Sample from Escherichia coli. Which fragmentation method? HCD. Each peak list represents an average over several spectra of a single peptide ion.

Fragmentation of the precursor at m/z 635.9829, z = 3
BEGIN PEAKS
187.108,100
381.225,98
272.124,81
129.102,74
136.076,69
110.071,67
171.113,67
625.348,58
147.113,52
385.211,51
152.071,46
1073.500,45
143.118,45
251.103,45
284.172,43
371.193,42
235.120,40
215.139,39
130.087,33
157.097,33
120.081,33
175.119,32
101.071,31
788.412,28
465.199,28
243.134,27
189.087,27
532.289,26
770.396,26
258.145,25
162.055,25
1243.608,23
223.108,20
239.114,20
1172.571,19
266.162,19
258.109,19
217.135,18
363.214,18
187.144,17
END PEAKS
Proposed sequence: LGVDVY(+15.99)AVSTDTHFTHK 0.99
Modified residues: oxidation on Y6 | Formula: C85H128N22O28 | Monoisotopic mass: 1904.9268 Da | Order not shown by the fragments: L1-G2, V3-D4, V5-Y6, S9-D11, T12-H13, F14-T15
Peak identities: imm H 110.071, imm F 120.081, y(1)-H2O 129.102, y(1)-NH3 130.087, imm Y 136.076, a(2) 143.118, y(1) 147.113, b(2) 171.113, AVS internal 258.145, y(2)-H2O 266.162, GVD internal 272.124, y(2) 284.172, GVDV internal 371.193, b(4) 385.211, DVY(+15.99)A internal 465.199, y(4) 532.289, y(6) 770.396, y(9) 1073.500, y(10) 1172.571, y(11) 1243.608